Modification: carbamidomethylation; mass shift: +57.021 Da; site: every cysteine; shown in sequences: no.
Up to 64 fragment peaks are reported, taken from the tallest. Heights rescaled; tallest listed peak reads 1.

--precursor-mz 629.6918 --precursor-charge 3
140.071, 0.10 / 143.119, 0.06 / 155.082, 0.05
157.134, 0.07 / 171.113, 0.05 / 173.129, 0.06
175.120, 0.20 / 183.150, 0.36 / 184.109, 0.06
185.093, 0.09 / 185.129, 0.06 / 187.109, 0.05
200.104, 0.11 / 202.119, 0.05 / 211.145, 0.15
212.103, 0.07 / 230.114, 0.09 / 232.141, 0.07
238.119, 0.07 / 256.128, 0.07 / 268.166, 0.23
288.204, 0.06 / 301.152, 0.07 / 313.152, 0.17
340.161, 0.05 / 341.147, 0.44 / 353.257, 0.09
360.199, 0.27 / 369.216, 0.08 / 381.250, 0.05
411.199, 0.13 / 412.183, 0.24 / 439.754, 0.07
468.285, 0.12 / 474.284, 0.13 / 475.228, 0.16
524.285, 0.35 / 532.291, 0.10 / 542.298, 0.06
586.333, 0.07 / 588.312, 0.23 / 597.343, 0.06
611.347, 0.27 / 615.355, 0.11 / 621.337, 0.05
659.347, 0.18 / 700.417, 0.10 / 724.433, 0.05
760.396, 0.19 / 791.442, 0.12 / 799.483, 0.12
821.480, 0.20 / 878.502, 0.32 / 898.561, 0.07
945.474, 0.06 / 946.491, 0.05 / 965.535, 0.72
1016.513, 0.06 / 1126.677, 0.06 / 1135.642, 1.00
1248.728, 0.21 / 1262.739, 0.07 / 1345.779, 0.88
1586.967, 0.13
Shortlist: {"QTGAAIPIGLSGPLHWLR": "99%"}
Molecular formula: C87H139N25O22 | Precursor error: +0.5 ppm | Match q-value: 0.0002 | Protein: Erythromycin esterase (SRIMR7_38240, A0ABY3ZD41) | Residues: 123-140 | Protein's organism: Streptomyces rimosus | Measured neutral mass: 1886.054 Da
Assigned peaks: 143.119 int. IG-CO | 155.082 int. GP | 157.134 int. AI-CO | 171.113 int. IG | 175.120 y1 | 183.150 int. IP-CO | 185.129 int. AI | 200.104 int. GAA | 202.119 a2 | 211.145 int. IP | 212.103 b2-H2O | 230.114 b2 | 268.166 int. PIG | 288.204 y2 | 301.152 int. TGAA | 340.161 b4-H2O | 341.147 b4-NH3 | 381.250 int. IPIG | 411.199 b5-H2O | 412.183 b5-NH3 | 439.754 y7++ | 468.285 int. PIGLS | 474.284 y3 | 524.285 b6-H2O | 542.298 b6 | 611.347 y4 | 621.337 b7-H2O | 724.433 y5 | 791.442 b9-H2O | 821.480 y6 | 878.502 y7 | 965.535 y8 | 1135.642 y10 | 1248.728 y11 | 1345.779 y12

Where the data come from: Origin (species): Streptomyces rimosus subsp. rimosus. Experimental condition: material: cells. enzyme=trypsin. The instrument was Q Exactive HF. Fragment m/z values are singly charged equivalents where a charge could be assigned, and as recorded otherwise.